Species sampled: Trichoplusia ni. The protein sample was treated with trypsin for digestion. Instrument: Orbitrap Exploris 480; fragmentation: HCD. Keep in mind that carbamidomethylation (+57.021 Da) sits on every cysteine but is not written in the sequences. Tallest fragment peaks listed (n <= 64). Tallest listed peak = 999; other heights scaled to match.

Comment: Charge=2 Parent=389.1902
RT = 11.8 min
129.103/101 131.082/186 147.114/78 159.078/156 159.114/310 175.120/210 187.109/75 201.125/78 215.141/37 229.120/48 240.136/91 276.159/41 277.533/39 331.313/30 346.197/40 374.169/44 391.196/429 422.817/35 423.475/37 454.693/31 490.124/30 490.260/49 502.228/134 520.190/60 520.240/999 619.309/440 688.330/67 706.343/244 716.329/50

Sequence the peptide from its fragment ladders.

Converting the precursor at m/z 389.1902 (2+) to neutral mass gives 776.366 Da.

Reading the y ions from the C-terminus, with water plus a proton (19.018) as the start:
y1 175.120: +156.102 = R
y3 391.196: +216.076 = a gap that could be D + T, or E + S
y4 520.240: +129.044 = E
y5 619.309: +99.069 = V
y6 706.343: +87.034 = S
Difference between MH+ and the last y ion: 71.03 = A

What the steps support is ASVE[216.076 Da]R; they leave the rest open.

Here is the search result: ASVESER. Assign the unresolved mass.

Gap 216.076 -> SE (216.075)
The peptide's calculated mass is 776.366 Da.

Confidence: confident
Marked peaks: y4 at 520.240 | y5 at 619.309 | y3 at 391.196 | internal SV-CO at 159.114 | y6 at 706.343 | y1 at 175.120 | a2 at 131.082 | b2 at 159.078 | y4-H2O at 502.228 | b3-H2O at 240.136 | internal VE-CO at 201.125 | internal SV at 187.109 | y6-H2O at 688.330 | internal VE at 229.120 | y3-NH3 at 374.169